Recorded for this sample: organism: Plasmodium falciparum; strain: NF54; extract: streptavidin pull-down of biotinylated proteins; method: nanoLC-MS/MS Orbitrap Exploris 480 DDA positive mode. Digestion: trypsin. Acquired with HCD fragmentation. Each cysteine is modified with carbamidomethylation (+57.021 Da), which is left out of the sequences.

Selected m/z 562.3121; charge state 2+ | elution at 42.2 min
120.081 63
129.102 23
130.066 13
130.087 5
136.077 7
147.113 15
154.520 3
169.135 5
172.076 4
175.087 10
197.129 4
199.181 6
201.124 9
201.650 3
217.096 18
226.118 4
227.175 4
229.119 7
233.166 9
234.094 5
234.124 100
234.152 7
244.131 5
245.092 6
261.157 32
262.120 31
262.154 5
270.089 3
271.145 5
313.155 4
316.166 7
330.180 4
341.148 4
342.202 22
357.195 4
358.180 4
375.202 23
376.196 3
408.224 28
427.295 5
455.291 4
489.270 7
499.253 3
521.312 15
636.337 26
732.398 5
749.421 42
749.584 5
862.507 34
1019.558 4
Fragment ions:
120.081  immonium F
129.102  y1-H2O
130.087  y1-NH3
147.113  y1
199.181  int LL-CO
201.124  int LD-CO
227.175  int LL
229.119  int LD
234.124  a2
244.131  y2-NH3
245.092  b2-NH3
261.157  y2
262.120  b2
342.202  int LLD
357.195  b3-H2O
358.180  b3-NH3
375.202  b3
408.224  y3
455.291  int LLDI
489.270  int FLLD
521.312  y4
636.337  y5
732.398  y6-NH3
749.421  y6
862.507  y7
Best match: NFLLDIFNK
Confidence: 99%
Modifications: none
Formula: C54H82N12O14
Calculated mass: 1122.6073 Da
Error: +2.0 ppm
Share of listed intensity explained: 78%
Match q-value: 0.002
Precursor neutral mass: 1122.610 Da